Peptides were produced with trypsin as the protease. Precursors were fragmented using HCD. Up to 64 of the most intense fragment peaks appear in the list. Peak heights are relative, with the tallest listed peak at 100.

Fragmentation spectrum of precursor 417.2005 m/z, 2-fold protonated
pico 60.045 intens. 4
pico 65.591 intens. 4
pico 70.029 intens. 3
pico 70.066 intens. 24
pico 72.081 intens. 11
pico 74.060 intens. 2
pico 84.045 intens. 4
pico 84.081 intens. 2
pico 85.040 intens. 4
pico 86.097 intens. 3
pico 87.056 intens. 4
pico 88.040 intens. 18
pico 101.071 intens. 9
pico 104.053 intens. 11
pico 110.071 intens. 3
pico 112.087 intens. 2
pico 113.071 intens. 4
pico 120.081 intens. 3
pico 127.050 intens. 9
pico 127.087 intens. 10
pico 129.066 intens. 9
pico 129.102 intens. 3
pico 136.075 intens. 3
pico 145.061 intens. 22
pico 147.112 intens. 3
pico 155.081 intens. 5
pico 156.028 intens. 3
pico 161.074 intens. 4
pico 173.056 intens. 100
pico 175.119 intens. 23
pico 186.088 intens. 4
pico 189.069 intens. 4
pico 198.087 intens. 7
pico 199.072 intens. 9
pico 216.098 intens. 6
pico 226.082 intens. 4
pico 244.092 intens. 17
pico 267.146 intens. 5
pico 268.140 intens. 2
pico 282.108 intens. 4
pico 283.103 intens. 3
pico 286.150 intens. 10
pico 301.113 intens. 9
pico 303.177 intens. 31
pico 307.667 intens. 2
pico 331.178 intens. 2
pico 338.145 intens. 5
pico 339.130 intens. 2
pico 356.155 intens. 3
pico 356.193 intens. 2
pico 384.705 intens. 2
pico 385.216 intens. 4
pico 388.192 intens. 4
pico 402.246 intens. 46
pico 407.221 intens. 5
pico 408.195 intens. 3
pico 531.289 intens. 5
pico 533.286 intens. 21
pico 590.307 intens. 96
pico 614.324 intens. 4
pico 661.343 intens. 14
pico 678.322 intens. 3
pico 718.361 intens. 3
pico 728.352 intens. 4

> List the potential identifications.
DGAGMVQR (confident)

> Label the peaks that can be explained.
| m/z | ion |
|---|---|
| 72.081 | V immonium |
| 84.045 | Q-NH3 immonium |
| 88.040 | a1 |
| 101.071 | Q immonium |
| 104.053 | M immonium |
| 112.087 | R-NH3 immonium |
| 129.066 | int(GA) |
| 145.061 | a2 |
| 161.074 | int(GM-CO) |
| 173.056 | b2 |
| 175.119 | y1 |
| 186.088 | int(GAG) |
| 189.069 | int(GM) |
| 216.098 | a3 |
| 226.082 | b3-H2O |
| 244.092 | b3 |
| 267.146 | y4++ |
| 283.103 | b4-H2O |
| 286.150 | y2-NH3 |
| 301.113 | b4 |
| 303.177 | y2 |
| 331.178 | y6++ |
| 385.216 | y3-NH3 |
| 402.246 | y3 |
| 408.195 | precursor-H2O++ |
| 533.286 | y4 |
| 590.307 | y5 |
| 661.343 | y6 |
| 718.361 | y7 |

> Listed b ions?
b2, b3 and b4.

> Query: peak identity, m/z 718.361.
Peak at m/z 718.361, assigned y7: the last 7 residues (GAGMVQR), charge 1+.

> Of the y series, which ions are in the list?
y1, y2, y3, y4, y5, y6 and y7.

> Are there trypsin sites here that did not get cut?
There are none.